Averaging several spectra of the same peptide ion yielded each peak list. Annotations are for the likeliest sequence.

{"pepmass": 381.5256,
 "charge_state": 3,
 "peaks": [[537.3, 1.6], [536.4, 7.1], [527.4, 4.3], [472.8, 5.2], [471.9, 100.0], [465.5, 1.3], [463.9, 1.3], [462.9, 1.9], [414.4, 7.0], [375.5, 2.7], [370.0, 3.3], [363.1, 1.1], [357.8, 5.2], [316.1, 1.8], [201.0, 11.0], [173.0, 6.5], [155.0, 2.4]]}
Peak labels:
m/z 414.4: y7(2+)
m/z 471.9: y8(2+) +D
m/z 536.4: y9(2+) +E
m/z 201.0: b2 +AE
m/z 527.4: y9-H2O(2+)
m/z 173.0: a2
Top hit: AEDLSAHLMR
Est. probability: 0.99
Modified residues: none
Chemical formula: C47H79N15O16S
Calculated monoisotopic mass: 1141.5550 Da
Share of listed intensity explained: 83%
Bond coverage: 3 of 9
Source protein: 3-ketoacyl-CoA thiolase FadA (fadA, P21151)
Location: 27-36
Taxon: Escherichia coli
Residues the ladder does not order: L4-R10

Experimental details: The biological source of the sample is Escherichia coli. The fragmentation method was CID. MS2 resolution: low (0.5 m/z tolerance).